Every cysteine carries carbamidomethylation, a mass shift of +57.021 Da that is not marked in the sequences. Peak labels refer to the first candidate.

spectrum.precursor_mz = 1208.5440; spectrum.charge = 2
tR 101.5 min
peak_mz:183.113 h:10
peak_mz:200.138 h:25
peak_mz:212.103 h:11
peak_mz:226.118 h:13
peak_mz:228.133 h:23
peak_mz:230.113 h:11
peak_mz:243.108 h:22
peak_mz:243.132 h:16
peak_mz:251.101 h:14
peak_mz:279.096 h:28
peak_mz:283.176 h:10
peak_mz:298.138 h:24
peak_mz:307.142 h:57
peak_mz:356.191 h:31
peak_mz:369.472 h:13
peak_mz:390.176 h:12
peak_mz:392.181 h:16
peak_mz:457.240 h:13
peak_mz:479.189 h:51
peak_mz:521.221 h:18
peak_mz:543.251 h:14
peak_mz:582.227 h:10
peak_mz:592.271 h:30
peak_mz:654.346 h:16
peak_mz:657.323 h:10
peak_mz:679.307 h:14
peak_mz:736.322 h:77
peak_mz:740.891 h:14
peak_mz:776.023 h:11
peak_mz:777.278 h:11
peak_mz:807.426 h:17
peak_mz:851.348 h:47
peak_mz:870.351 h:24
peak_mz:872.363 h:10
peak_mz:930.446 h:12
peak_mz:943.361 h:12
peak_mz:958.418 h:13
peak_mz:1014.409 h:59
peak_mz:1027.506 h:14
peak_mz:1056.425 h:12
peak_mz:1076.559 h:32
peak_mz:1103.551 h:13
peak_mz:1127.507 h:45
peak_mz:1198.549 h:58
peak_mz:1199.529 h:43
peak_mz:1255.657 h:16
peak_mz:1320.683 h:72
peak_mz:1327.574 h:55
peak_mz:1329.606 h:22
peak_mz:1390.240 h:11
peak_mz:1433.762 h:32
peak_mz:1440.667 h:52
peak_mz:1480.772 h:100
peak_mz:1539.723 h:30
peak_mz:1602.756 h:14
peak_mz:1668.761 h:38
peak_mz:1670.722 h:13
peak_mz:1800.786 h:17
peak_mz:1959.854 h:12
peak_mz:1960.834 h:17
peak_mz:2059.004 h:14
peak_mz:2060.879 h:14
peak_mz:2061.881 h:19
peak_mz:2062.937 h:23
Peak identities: 307.142 y2 +CK, 479.189 y4 +GD, 592.271 y5 +L, 679.307 y6 +S, 736.322 y7 +G, 851.348 y8 +D, 1014.409 y9 +Y, 1127.507 y10 +L, 1198.549 y11 +A, 1327.574 y12 +E, 1440.667 y13 +L, 1539.723 y14 +V, 1668.761 y15 +E, 1959.854 y17 +CM, 2060.879 y18 +T, 228.133 b2 +NL, 356.191 b3 +Q, 457.240 b4 +T, 958.418 b8-H2O, 200.138 a2, 1199.529 precursor-H2O^2, 212.103 int QT-H2O, 230.113 int QT, 243.132 int LE, 251.101 int YD-CO, 279.096 int YD, 392.181 int LYD, 2061.881 y18+i
Peptide matches:
1) NLQTCMEVLEALYDGSLGDCK, probability 99%
Elemental formula: C100H162N26O37S3; Monoisotopic mass: 2415.0756 Da; Cleavages seen: 16 of 20; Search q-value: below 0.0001; Taxon: Homo sapiens; Observed mass: 2415.073 Da; Residues the ladder does not order: N1-L2, C5-M6, G18-D19, C20-K21

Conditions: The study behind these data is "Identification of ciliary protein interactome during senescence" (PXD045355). Biological source: Homo sapiens. Sample details: strain: RPTEC/TERT1; material: renal proximal tubular epithelial cells; genotype: APEX2 only; extract: streptavidin enrichment of biotinylated proteins. The peptides result from digestion with trypsin. Acquired on Q Exactive.